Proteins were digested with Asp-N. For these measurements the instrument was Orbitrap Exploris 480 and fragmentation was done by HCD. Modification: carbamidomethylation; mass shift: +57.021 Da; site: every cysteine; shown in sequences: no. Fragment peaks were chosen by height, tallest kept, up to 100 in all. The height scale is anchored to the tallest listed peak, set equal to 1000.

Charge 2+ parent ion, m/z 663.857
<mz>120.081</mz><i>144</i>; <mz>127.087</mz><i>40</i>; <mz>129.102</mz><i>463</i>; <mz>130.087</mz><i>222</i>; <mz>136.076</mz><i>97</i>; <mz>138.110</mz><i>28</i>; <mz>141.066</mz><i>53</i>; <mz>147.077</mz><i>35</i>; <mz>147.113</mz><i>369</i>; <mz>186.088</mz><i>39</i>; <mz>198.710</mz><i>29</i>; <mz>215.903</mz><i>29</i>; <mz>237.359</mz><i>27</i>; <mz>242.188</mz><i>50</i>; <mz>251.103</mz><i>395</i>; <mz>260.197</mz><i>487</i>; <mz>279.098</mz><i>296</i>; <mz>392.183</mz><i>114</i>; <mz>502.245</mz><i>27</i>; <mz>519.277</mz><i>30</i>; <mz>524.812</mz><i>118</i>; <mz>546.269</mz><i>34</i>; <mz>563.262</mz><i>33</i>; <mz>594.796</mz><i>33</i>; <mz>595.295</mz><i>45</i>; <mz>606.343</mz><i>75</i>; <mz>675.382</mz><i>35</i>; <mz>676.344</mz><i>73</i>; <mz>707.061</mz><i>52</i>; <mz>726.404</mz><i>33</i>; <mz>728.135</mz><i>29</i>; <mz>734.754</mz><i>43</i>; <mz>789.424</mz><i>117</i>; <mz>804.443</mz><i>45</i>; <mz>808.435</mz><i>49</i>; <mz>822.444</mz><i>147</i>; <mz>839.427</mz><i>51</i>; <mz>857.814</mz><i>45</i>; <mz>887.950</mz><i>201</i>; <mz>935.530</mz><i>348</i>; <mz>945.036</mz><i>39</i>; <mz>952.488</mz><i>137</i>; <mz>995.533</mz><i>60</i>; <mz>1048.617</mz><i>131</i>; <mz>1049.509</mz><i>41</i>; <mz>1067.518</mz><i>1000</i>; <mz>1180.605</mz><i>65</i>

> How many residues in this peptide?
Residue count: 11.

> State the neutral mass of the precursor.
Applying (m/z − 1.00728) × 2 yields 1325.699 Da.

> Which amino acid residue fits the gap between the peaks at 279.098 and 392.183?
Subtraction gives 113.085, which matches the residue mass of leucine or isoleucine (L/I) (113.084).

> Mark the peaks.
y1+	147.113
y2+	260.197
y5+	519.277
y6+	675.382
y7+	822.444
y8+	935.530
y9+	1048.617
y9++	524.812
y10++	606.343
b2+	279.098
b3+	392.183
b6+	808.435
b8+	952.488
b9+	1067.518
b10+	1180.605
y1-H2O+	129.102
y1-NH3+	130.087
y2-H2O+	242.188
y7-H2O+	804.443
b9-H2O+	1049.509
a2+	251.103
imm F	120.081
imm Y	136.076

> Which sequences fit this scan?
DYILFRGSDIK
How sure: almost certain, 99%

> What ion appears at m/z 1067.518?
You are looking at b9+ at m/z 1067.518, which corresponds to the first 9 residues (DYILFRGSD), charge 1+.

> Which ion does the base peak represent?
m/z 1067.518: b9+, the first 9 residues (DYILFRGSD), charge 1+.

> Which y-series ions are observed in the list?
y1, y2, y5, y6, y7, y8, y9 and y10.